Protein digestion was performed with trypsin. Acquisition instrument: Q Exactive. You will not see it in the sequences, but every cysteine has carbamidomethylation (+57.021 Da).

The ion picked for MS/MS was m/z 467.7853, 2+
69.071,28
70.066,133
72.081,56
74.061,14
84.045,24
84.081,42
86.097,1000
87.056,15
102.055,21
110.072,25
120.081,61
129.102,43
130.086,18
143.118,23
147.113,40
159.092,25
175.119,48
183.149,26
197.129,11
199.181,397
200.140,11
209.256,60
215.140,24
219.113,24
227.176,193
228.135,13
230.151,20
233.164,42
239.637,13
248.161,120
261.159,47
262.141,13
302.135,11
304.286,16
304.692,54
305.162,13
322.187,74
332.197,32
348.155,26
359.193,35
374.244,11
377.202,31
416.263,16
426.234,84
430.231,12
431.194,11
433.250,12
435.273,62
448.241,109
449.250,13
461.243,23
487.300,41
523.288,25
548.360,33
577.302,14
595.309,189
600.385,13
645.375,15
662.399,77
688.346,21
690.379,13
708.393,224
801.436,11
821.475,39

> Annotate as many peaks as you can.
147.113 -> y1 +K, 248.161 -> y2 +T, 377.202 -> y3 +E, 448.241 -> y4 +A, 595.309 -> y5 +F, 708.393 -> y6 +I, 821.475 -> y7 +L, 227.176 -> b2 +IL, 129.102 -> y1-H2O, 130.086 -> y1-NH3, 230.151 -> y2-H2O, 359.193 -> y3-H2O, 430.231 -> y4-H2O, 577.302 -> y5-H2O, 690.379 -> y6-H2O, 199.181 -> a2, 219.113 -> int. FA, 233.164 -> int. IF-CO, 261.159 -> int. IF, 302.135 -> int. AET, 332.197 -> int. IFA, 348.155 -> int. FAE, 374.244 -> int. LIF, 461.243 -> int. IFAE, 74.061 -> imm(T), 84.045 -> imm(E-H2O), 84.081 -> imm(K-NH3), 86.097 -> imm(L/I), 102.055 -> imm(E), 120.081 -> imm(F)

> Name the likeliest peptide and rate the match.
1. ILIFAETK, 99%